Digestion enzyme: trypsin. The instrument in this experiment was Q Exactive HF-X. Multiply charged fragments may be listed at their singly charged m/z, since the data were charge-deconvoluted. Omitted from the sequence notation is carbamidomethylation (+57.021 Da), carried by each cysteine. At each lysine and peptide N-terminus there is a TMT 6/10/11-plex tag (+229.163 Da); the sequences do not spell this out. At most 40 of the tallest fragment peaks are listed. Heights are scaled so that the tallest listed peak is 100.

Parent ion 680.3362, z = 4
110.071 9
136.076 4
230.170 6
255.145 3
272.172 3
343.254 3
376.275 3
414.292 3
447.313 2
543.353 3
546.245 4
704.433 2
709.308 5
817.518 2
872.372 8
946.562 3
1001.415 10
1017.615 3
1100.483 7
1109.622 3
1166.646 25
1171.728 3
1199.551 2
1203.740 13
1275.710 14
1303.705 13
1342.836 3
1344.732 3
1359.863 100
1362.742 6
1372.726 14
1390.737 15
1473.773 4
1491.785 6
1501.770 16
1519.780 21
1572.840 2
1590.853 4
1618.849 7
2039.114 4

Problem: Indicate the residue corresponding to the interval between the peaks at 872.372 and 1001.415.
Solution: Between the peaks lies a gap of 129.043, matching glutamate (E), for which the residue mass is 129.043.

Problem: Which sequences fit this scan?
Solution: TKEEYGHSEVVEYYCNPR
Certainty: high, 99%

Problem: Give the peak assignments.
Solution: imm H 110.071 | imm Y 136.076 | intact tag 230.170 | y2-NH3 255.145 | y2 272.172 | y4 546.245 | y5 709.308 | b3 817.518 | y6 872.372 | b4 946.562 | y7 1001.415 | y8 1100.483 | b5 1109.622 | b6 1166.646 | y9 1199.551 | a7 1275.710 | b7 1303.705 | a8 1362.742 | b8-H2O 1372.726 | b8 1390.737 | a9 1491.785 | b9-H2O 1501.770 | b9 1519.780 | a10 1590.853 | b10 1618.849

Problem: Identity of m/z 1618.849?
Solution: What appears at m/z 1618.849 is b10, namely the first 10 residues (TKEEYGHSEV), charge 1+.

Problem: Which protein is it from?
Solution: Complement factor H (CFH, P08603), residues 645 to 662.

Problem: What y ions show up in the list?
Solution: y2, y4, y5, y6, y7, y8 and y9.